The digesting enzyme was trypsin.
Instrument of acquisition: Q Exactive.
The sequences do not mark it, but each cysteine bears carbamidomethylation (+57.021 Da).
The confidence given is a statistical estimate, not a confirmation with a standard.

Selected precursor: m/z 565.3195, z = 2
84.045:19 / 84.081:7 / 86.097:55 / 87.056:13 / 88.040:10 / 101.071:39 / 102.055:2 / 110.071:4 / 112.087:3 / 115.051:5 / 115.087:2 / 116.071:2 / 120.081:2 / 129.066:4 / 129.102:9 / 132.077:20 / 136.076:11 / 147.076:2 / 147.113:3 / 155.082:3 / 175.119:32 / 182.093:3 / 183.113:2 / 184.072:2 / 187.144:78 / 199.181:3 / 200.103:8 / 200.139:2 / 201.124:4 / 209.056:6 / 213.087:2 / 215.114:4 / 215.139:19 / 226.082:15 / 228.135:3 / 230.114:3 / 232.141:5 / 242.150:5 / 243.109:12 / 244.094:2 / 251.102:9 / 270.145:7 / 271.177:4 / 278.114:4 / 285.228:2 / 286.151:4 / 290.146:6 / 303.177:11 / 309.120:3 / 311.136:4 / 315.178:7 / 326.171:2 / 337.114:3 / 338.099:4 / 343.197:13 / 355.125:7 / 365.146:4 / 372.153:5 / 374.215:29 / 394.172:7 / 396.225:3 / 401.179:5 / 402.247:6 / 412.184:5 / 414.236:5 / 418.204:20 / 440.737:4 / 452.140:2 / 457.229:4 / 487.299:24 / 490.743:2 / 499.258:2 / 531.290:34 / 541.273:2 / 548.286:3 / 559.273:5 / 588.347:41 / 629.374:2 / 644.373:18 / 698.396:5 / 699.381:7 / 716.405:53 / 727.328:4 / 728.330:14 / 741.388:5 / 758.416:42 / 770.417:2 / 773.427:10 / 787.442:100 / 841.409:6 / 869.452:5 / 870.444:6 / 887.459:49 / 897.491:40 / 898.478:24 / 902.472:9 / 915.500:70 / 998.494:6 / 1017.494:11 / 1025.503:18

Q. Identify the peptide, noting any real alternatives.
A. TLQAQTLAAGR, 99%

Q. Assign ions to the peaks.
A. imm Q-NH3 = 84.045, imm L/I = 86.097, imm Q = 101.071, imm R-NH3 = 112.087, int. AG = 129.066, y1 = 175.119, a2 = 187.144, int. QA = 200.103, y2-NH3 = 215.114, b2 = 215.139, int. QT = 230.114, y2 = 232.141, int. LQ = 242.150, y3-NH3 = 286.151, y3 = 303.177, b3-NH3 = 326.171, b3 = 343.197, y4 = 374.215, b4-H2O = 396.225, b4 = 414.236, y5 = 487.299, y6 = 588.347, y7-H2O = 698.396, y7-NH3 = 699.381, y7 = 716.405, y8-NH3 = 770.417, y8 = 787.442, y9-H2O = 897.491, y9-NH3 = 898.478, y9 = 915.500
Apparently also in the isolation window: NQENLLQDR, charge 2, m/z 565.28; its peaks: b2 = 243.109, y2 = 290.146, b3 = 372.153, y3 = 418.204, y4 = 531.290, y5 = 644.373, y6 = 758.416, y7 = 887.459